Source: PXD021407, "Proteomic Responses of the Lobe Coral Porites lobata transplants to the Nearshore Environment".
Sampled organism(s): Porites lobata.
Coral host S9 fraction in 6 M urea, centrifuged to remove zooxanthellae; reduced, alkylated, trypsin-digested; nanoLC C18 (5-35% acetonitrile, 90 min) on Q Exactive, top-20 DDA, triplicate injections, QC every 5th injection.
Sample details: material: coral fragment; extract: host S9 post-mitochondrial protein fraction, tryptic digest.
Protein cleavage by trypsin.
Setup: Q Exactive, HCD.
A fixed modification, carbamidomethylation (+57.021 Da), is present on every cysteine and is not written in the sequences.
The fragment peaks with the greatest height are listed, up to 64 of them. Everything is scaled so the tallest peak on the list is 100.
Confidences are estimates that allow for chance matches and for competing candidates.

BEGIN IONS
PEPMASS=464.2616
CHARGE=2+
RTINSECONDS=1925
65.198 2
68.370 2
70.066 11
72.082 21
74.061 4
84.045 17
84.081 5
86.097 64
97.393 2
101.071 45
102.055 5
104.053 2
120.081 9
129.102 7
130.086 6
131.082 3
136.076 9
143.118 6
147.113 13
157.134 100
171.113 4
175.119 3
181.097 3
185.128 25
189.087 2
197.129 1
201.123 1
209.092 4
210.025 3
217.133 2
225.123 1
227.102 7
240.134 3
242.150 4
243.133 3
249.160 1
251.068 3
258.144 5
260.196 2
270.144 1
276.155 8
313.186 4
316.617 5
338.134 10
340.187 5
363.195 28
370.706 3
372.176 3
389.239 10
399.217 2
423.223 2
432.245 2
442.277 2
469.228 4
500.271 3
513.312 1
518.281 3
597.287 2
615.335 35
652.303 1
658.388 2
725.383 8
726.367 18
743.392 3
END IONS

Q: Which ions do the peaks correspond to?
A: 157.13: a2, 86.10: L/I immonium, 101.07: Q immonium, 615.34: y5, 363.20: y6-H2O++, 185.13: b2, 726.37: y6-NH3, 84.05: E-H2O immonium, 147.11: y1, 70.07: P immonium, 389.24: y3, 276.16: y2, 725.38: y6-H2O, 129.10: y1-H2O, 227.10: internal-PE, 130.09: y1-NH3, 102.06: E immonium, 258.14: y2-H2O, 84.08: K-NH3 immonium, 340.19: internal-PEL, 469.23: internal-PELE, 313.19: b3, 209.09: internal-PE-H2O, 242.15: internal-IQ, 500.27: y4-H2O, 743.39: y6, 243.13: internal-EL, 518.28: y4, 372.18: internal-ELE, 225.12: internal-EL-H2O

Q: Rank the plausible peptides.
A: AIQPELEK [99%]

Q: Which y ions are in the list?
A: y1, y2, y3, y4, y5 and y6.

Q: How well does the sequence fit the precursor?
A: The theoretical value, m/z 464.2609, yields a relative error of +1.5 ppm.

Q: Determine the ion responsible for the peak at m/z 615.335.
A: Identity of m/z 615.335: y5 - the last 5 residues (PELEK), charge 1+.

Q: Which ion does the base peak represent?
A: The identity of the m/z 157.134 peak is a2: the first 2 residues (AI), charge 1+, minus CO.